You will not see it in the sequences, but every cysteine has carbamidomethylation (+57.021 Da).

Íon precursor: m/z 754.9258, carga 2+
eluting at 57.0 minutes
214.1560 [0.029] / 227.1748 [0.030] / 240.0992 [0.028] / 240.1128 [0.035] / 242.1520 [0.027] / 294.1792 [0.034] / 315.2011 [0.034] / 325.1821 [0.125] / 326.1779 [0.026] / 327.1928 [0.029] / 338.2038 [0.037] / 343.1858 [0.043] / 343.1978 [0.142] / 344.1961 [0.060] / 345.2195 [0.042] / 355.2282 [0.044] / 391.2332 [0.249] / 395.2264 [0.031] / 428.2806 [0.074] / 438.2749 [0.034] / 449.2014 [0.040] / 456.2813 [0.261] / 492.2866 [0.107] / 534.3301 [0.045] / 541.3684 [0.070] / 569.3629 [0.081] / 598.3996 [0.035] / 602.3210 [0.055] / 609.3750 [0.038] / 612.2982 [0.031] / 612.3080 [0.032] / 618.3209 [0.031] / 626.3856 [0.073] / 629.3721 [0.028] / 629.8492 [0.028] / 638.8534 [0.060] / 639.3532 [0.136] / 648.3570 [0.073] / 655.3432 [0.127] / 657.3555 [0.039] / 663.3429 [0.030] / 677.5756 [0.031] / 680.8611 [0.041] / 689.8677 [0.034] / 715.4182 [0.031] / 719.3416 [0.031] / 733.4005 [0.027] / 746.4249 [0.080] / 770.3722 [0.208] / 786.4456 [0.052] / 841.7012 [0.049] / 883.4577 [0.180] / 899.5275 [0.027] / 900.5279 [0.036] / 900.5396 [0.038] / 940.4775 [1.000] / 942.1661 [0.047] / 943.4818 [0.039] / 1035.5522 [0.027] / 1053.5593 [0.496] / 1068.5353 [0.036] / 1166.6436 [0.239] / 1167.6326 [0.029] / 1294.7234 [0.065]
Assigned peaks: {"294.1792": "y2 +FK", "391.2332": "y3 +P", "492.2866": "y4 +T", "655.3432": "y5 +Y", "770.3722": "y6 +D", "883.4577": "y7 +I", "940.4775": "y8 +G", "1053.5593": "y9 +L", "1166.6436": "y10 +L", "343.1978": "b3 +ITQ", "456.2813": "b4 +L", "569.3629": "b5 +L", "626.3856": "b6 +G", "1035.5522": "y9-H2O", "638.8534": "y11-H2O^2", "689.8677": "y12-NH3^2", "438.2749": "b4-H2O", "315.2011": "a3", "541.3684": "a5", "214.1560": "int. QL-CO", "227.1748": "int. LL", "242.1520": "int. QL", "449.2014": "int. GIDY"}
Peptide: ITQLLGIDYTPFK
Confidence: 99%
Molecular formula: C72H113N15O20
Matched intensity: 66%
Protein match: Indolepyruvate oxidoreductase subunit IorA (NEF87_005012, A0ABY6I2C8)
Protein's organism: Candidatus Lokiarchaeum
Precursor neutral mass: 1507.837 Da
Stretches of unproven order: I1-Q3, F12-K13

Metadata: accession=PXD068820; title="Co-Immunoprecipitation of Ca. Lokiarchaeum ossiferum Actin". Sampled organism(s): Candidatus Lokiarchaeum ossiferum. Experimental condition: material: formaldehyde-crosslinked cell lysate; treatment: anti-Lokiactin antibody pull-down; extract: immunoprecipitation, on-bead digest. The digestion used trypsin. Spectra were acquired on timsTOF HT.